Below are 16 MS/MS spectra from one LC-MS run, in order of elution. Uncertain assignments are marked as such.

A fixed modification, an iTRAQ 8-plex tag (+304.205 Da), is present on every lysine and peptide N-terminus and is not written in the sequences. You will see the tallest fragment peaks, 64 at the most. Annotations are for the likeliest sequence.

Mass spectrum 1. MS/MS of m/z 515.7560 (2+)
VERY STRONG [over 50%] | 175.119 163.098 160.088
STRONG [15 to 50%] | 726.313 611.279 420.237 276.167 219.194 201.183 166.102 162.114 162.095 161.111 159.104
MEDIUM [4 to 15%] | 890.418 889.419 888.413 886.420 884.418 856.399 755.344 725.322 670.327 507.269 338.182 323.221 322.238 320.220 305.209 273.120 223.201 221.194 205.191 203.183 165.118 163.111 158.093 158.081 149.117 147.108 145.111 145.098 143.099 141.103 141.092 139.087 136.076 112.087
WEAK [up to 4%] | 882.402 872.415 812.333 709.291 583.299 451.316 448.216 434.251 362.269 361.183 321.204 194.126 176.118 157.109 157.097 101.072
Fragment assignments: none
Peptide call: none found

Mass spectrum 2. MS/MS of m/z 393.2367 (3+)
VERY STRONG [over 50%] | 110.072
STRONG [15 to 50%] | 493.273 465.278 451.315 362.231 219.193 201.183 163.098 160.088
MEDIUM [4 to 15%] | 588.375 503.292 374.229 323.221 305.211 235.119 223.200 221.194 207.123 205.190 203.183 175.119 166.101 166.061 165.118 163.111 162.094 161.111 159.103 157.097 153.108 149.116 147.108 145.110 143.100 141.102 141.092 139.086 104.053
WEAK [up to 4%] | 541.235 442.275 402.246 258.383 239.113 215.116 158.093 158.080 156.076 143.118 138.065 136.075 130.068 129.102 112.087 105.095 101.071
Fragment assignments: none
Peptide call: unassigned

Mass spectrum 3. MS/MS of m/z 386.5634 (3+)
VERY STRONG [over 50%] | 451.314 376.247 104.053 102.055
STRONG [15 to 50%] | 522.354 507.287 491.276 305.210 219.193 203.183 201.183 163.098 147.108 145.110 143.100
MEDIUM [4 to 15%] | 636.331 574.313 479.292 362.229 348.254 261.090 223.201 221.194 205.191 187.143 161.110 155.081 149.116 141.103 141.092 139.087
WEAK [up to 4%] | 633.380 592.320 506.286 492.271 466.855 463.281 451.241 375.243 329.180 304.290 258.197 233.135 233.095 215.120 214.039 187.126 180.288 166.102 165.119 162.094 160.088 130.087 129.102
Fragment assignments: none
Peptide call: unknown

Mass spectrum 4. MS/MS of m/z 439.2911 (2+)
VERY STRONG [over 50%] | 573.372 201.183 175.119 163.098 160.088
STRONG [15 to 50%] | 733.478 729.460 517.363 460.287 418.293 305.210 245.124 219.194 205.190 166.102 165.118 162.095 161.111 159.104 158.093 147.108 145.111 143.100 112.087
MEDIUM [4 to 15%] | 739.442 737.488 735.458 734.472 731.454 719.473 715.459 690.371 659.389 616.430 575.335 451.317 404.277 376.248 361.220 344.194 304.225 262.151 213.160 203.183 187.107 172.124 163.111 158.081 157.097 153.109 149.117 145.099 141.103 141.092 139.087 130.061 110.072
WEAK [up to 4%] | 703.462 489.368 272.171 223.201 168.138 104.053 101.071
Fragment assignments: none
Peptide call: none found

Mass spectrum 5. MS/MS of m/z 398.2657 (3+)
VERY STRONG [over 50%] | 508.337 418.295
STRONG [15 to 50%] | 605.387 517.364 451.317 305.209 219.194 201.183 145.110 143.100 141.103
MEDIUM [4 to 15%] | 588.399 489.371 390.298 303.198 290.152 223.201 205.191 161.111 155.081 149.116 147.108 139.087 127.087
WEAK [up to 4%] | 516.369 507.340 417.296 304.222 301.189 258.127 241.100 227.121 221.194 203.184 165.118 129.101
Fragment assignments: none
Peptide call: no confident match

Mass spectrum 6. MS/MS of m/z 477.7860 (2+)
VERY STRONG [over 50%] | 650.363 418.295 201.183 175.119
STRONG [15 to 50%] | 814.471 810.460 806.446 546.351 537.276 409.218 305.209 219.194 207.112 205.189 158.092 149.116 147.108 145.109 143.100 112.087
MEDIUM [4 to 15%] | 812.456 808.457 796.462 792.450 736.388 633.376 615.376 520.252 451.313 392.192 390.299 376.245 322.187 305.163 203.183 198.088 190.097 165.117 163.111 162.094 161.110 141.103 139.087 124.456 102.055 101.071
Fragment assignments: none
Peptide call: no reliable match

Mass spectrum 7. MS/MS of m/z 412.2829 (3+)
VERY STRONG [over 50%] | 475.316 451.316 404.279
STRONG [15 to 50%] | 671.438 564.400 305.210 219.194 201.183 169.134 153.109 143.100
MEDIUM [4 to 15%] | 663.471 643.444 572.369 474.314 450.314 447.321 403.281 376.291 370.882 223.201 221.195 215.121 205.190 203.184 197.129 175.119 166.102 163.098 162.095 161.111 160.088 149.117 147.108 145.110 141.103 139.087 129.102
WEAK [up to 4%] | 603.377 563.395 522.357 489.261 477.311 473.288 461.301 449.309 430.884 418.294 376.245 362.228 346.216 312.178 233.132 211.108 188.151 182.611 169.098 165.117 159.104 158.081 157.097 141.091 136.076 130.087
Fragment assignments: none
Peptide call: not identified

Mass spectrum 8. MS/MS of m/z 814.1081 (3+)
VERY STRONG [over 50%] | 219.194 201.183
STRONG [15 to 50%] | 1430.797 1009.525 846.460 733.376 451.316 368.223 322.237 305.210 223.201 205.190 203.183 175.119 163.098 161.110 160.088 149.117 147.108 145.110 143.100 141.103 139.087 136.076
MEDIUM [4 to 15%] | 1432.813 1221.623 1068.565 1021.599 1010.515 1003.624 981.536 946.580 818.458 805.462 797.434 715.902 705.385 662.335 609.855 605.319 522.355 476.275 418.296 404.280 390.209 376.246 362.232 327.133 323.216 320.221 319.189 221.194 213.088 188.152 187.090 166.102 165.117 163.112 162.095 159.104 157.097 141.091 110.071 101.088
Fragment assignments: none
Peptide call: not identified

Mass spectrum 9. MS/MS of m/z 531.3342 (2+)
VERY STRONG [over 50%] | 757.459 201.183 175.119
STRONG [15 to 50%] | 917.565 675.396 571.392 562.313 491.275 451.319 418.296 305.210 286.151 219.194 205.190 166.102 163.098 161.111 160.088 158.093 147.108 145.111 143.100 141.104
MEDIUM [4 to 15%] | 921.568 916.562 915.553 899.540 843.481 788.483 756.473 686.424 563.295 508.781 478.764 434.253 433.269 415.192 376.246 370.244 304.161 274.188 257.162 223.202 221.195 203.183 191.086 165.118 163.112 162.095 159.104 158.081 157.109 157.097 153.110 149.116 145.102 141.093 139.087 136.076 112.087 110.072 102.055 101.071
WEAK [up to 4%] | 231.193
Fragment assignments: 175.119 (y1), 274.188 (y2), 571.392 (y5), 686.424 (y6), 376.246 (b1), 491.275 (b2), 562.313 (b3), 675.396 (b4), 788.483 (b5), 157.109 (y1-H2O), 158.093 (y1-NH3), 257.162 (y2-NH3), 370.244 (y3-NH3), 112.087 (imm R-NH3), 305.210 (tag ion)
Peptide call: ADALLVR
How sure: 0.80

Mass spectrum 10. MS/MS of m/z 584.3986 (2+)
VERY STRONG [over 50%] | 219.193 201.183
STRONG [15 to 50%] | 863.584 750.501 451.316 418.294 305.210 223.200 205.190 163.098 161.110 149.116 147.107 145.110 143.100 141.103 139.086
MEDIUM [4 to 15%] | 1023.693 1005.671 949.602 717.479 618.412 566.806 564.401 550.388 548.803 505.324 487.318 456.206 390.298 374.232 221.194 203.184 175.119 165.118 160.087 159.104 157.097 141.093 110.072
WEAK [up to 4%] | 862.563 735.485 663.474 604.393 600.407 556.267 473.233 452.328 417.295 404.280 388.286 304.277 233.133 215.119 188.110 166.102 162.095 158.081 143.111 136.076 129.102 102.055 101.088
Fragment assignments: none
Peptide call: unknown

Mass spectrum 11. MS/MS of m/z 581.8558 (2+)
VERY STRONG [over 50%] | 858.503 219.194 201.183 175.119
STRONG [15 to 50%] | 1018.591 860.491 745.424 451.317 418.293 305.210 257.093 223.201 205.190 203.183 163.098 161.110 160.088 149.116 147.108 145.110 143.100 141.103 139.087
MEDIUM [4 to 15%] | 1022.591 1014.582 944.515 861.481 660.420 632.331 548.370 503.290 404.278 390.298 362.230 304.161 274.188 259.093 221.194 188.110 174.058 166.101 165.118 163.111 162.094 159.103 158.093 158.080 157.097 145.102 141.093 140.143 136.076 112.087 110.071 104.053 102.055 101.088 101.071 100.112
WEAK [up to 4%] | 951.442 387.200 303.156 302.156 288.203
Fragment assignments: 175.119 (y1), 503.290 (y4), 632.331 (y5), 745.424 (y6), 418.293 (b1), 660.420 (b3), 158.093 (y1-NH3), 387.200 (y3-NH3), 390.298 (a1), 101.071 (imm Q), 102.055 (imm E), 112.087 (imm R-NH3), 305.210 (tag ion)
Peptide call: LLEVTQR
How sure: 0.60

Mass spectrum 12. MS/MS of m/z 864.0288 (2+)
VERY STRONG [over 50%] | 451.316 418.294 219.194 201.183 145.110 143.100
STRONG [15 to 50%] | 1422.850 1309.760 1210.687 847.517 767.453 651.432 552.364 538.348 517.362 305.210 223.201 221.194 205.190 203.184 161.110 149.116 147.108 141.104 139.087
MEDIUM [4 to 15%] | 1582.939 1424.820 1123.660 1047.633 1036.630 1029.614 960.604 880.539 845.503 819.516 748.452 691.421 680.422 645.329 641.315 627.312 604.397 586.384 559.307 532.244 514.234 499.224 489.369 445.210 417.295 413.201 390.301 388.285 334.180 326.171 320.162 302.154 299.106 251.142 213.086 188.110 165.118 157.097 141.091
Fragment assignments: none
Peptide call: no confident match

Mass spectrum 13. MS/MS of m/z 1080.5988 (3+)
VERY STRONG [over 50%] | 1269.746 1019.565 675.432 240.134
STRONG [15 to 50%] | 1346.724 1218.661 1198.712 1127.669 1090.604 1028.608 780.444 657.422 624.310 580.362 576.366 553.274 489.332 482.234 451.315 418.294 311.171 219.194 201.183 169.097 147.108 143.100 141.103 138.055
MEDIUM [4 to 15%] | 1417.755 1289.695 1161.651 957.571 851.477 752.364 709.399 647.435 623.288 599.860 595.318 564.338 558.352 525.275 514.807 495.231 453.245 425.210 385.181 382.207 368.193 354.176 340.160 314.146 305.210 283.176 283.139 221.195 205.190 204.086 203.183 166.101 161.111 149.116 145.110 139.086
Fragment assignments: none
Peptide call: unassigned

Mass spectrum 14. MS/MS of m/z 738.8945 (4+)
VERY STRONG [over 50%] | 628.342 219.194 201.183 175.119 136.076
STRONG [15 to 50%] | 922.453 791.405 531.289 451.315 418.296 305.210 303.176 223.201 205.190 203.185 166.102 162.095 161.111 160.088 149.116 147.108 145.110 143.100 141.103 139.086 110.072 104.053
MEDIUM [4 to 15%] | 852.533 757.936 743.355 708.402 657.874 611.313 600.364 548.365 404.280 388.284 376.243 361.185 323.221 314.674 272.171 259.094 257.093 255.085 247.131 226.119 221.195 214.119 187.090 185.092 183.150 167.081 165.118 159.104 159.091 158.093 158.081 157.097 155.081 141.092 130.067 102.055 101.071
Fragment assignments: none
Peptide call: unknown

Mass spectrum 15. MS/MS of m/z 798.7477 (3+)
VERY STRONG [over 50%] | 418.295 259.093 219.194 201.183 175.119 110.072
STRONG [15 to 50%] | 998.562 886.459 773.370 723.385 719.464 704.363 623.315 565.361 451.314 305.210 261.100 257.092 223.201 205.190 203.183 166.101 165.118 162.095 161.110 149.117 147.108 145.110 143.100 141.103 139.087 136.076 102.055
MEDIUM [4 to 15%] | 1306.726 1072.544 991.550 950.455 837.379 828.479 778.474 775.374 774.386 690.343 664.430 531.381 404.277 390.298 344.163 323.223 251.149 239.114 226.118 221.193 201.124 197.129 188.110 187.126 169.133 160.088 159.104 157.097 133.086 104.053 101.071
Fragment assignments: none
Peptide call: no reliable match

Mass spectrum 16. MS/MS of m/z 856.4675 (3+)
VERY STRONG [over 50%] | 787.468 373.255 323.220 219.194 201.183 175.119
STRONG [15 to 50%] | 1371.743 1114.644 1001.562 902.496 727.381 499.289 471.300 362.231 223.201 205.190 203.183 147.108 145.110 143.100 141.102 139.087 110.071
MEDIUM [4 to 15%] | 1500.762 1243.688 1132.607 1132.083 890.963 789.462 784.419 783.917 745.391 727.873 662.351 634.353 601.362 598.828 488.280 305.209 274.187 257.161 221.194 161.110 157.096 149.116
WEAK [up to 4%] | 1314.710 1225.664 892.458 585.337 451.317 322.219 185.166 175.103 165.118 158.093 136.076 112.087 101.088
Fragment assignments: none
Peptide call: none found

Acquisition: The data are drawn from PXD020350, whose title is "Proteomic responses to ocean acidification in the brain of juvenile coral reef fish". Species: Acanthochromis polyacanthus. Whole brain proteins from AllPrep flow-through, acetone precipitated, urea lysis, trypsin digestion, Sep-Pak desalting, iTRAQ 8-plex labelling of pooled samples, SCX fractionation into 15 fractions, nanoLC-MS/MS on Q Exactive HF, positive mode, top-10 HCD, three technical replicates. Digestion of the proteins employed trypsin. Instrument | Q Exactive HF.